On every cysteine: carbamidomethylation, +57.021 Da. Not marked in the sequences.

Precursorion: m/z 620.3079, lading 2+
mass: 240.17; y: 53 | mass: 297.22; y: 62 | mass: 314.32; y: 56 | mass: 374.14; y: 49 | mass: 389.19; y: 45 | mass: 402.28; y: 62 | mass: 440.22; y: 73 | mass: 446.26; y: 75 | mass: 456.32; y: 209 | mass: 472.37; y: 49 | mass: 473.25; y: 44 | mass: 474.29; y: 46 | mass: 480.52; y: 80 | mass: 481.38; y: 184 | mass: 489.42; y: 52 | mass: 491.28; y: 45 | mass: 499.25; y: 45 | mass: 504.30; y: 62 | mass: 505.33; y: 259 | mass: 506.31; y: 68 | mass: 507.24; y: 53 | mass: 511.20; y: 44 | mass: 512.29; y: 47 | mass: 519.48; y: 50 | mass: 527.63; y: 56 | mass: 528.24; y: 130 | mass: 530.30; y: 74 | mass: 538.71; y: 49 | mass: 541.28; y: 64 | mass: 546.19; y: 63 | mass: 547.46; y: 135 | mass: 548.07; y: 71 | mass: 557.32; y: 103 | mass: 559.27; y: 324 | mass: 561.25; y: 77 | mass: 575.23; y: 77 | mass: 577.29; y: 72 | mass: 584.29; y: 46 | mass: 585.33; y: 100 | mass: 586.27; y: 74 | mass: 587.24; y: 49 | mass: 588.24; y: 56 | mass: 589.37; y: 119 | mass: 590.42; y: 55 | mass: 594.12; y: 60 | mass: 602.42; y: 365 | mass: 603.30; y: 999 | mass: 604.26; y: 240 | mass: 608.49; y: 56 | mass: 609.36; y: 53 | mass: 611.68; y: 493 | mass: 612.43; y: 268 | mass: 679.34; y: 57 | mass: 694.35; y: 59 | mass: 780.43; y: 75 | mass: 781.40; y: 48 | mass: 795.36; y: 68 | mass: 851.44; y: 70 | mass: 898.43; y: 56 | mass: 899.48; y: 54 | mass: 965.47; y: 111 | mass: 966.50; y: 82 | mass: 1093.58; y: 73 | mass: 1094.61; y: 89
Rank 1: GQGVEHATANKQ
Assignment confidence: 99%
Formula: C50H82N18O19 | Monoisotopic mass: 1238.6004 Da | Protein: Thrombospondin-1 (THBS1, P07996) | Residues: 631-642 | Observed mass: 1238.601 Da | Peptide ends: one end was not made by the enzyme
Peaks accounted for: a4 = 314.32, y3 = 389.19, y10^2+ = 528.24, b11^2+ = 547.46, y5 = 561.25, b6 = 608.49, precursor-H2O^2+ = 611.68, b7 = 679.34, b8 = 780.43, b8 M+1 = 781.40, b9 = 851.44, y8 = 898.43, b10 = 965.47, b10 M+1 = 966.50, b11 = 1093.58

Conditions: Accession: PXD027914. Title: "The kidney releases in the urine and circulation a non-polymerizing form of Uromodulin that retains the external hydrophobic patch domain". The biological source of the sample is Homo sapiens. Sample details: method: Orbitrap Fusion Lumos, chymotrypsin digest, CID. Proteins were cut into peptides with chymotrypsin. The technique used to fragment the peptides was CID. Fragment m/z values are accurate only to about 0.5.